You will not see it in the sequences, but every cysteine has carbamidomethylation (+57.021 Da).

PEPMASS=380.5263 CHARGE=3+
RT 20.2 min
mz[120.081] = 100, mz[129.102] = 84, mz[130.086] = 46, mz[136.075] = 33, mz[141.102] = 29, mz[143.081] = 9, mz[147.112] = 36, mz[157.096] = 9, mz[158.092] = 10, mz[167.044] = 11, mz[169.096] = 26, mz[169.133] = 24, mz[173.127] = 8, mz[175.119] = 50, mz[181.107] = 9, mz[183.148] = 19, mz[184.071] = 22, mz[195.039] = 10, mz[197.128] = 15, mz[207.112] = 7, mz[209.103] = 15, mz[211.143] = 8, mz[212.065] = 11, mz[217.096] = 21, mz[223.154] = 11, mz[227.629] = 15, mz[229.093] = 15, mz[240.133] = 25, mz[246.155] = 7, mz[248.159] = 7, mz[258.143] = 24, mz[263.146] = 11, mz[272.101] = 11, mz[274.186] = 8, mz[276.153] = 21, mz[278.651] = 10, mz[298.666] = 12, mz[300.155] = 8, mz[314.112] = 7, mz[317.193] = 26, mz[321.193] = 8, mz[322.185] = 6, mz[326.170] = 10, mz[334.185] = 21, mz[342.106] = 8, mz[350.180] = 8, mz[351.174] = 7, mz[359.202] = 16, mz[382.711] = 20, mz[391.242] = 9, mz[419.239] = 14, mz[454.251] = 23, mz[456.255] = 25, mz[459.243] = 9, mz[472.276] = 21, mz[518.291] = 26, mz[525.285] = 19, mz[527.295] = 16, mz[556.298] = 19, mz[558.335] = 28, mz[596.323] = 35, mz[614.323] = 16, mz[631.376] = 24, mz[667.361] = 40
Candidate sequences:
1) NNFPAAAHAAR | very high, 99%
Precursor error: -5.4 ppm | Explained intensity: 36% | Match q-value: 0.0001 | Observed mass: 1138.557 Da
Marked peaks: 120.081 is imm. F; 158.092 is y1-NH3; 175.119 is y1; 212.065 is b2-NH3; 227.629 is y4^2; 229.093 is b2; 240.133 is int PAA; 246.155 is y2; 263.146 is y5^2; 298.666 is y6^2; 317.193 is y3; 334.185 is y7^2; 351.174 is int AAAH; 382.711 is y8^2; 454.251 is y4; 525.285 is y5; 596.323 is y6; 667.361 is y7

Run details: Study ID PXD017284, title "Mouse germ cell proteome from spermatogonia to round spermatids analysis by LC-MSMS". Taxonomy: Mus musculus. Lysis in urea/thiourea/SDS buffer, DTT reduction, IAM alkylation, trypsin digestion; high-pH reversed-phase fractionation into five fractions; Ultimate 3000 nanoLC with Q Exactive HF data-dependent MS/MS. The sample: material: male germ cells; fraction: fraction 3. Proteins were subjected to digestion with trypsin. Acquisition: HCD on Q Exactive HF.